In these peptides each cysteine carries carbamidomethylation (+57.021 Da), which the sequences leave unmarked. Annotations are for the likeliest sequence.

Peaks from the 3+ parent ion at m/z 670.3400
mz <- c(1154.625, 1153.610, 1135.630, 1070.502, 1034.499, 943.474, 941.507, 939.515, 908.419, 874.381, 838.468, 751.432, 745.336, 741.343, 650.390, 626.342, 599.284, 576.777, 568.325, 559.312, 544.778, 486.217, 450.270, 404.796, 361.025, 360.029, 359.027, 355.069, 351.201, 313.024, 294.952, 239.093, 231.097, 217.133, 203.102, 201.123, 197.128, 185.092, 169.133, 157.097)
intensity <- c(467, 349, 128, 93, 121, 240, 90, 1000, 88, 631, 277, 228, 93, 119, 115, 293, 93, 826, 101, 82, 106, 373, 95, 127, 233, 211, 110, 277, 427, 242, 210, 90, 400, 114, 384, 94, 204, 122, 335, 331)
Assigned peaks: y3 351.201, y4 450.270, y6 650.390, y7 751.432, y8 838.468, y9 939.515, y11 1135.630, y11++ 568.325, b2 231.097, b6 745.336, b7 874.381, b8++ 486.217, b9 1070.502, y11-H2O++ 559.312, a2 203.102, internal PV-CO 169.133, internal PV 197.128, internal VT 201.123
Call: TEEKQQ[Deamidated]EPVTSTSLVFGK
Match probability: 50%
Other possibilities: TEEKQ[Deamidated]QEPVTSTSLVFGK (50%)
Protein: Nuclear pore complex protein Nup153 (NUP153, P49790) | Protein positions: 1103-1120 | Neutral mass: 2007.998 Da

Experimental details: Taxon: Homo sapiens. The digestion used trypsin. Fragmentation | HCD.